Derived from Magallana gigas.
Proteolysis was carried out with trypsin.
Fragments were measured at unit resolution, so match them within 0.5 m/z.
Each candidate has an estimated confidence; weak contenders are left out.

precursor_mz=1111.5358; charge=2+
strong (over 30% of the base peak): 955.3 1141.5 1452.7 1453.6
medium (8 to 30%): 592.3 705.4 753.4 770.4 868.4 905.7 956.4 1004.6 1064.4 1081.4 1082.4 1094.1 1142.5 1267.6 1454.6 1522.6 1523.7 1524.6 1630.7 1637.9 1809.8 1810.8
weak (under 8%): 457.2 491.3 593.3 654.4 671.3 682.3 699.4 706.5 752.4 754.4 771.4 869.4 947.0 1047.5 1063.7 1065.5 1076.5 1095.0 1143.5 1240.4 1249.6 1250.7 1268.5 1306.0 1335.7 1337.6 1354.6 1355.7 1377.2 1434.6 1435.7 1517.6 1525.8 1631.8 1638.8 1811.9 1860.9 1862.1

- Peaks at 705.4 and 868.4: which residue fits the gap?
  Gap of 163.0 observed, consistent with residue mass 163.1 for tyrosine (Y).

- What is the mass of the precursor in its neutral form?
  The neutral mass is 2221.057 Da, from (m/z − 1.00728) × 2.

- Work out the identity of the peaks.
  491.3 = y4, 592.3 = y5, 593.3 = y5 isotope, 671.3 = a7, 682.3 = b7-NH3, 705.4 = y6, 706.5 = y6 isotope, 752.4 = b8-H2O, 753.4 = b8-NH3 or y13-H2O++, 770.4 = b8, 771.4 = b8 isotope, 868.4 = y7, 869.4 = y7 isotope, 905.7 = y16++, 955.3 = y8, 956.4 = y8 isotope, 1004.6 = y18++, 1064.4 = b11-NH3, 1065.5 = b11-NH3 isotope, 1081.4 = b11, 1082.4 = b11 isotope, 1141.5 = y9, 1142.5 = y9 isotope, 1240.4 = y10, 1249.6 = b12-H2O, 1250.7 = b12-NH3, 1267.6 = b12, 1268.5 = b12 isotope, 1354.6 = b13, 1355.7 = y11, 1434.6 = y12-H2O, 1452.7 = y12, 1453.6 = y12 isotope, 1517.6 = b14, 1523.7 = y13, 1524.6 = y13 isotope, 1630.7 = b15, 1631.8 = b15 isotope, 1637.9 = y14, 1638.8 = y14 isotope, 1809.8 = y16, 1810.8 = y16 isotope, 1860.9 = b17, 1862.1 = b17 isotope

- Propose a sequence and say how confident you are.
  1. VDVVGDNAPDVWSYLTENTK (prob. 99%)

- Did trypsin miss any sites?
  No missed sites.

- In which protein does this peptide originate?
  Glutathione peroxidase (CGI_10002435, K1QZA5), residues 80 to 99.